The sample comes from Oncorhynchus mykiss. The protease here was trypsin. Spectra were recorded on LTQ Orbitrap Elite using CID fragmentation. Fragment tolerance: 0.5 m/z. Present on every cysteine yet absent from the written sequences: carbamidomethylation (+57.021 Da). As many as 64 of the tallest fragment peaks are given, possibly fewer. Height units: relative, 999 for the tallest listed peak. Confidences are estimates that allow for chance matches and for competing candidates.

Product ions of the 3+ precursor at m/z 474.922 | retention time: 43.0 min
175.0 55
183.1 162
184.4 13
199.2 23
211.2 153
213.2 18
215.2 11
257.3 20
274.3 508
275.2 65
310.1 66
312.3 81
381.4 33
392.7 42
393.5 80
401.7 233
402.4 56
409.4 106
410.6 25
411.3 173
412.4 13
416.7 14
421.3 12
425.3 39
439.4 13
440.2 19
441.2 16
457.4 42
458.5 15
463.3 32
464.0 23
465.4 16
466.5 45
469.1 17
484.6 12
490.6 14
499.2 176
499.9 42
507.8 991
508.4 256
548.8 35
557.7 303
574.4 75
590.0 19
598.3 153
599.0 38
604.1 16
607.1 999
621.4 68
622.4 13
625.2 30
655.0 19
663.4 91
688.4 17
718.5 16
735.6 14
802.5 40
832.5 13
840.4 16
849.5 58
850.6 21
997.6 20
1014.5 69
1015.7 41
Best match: PIVVPDNNYVHR
Assignment confidence: 0.99
Other possibilities: none
Modified residues: none
Formula: C64H99N19O18
Intensity explained: 71%
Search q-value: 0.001
Observed mass: 1421.744 Da
Order taken from the database: P5-D6
Assignments: 175.0 is y1+; 183.1 is a2+; 211.2 is b2+; 310.1 is b3+; 312.3 is y2+; 401.7 is y6++; 409.4 is b4+; 410.6 is b4+ isotope; 411.3 is y3+; 412.4 is y3+ isotope; 425.3 is b8++; 499.2 is y8-NH3++ or y8-H2O++; 507.8 is y8++; 557.7 is y9++; 574.4 is y4+; 598.3 is y10-NH3++ or y10-H2O++; 607.1 is y10++; 621.4 is b6+; 622.4 is b6+ isotope; 663.4 is y11++; 802.5 is y6+; 849.5 is b8+; 850.6 is b8+ isotope; 1014.5 is y8+; 1015.7 is y8+ isotope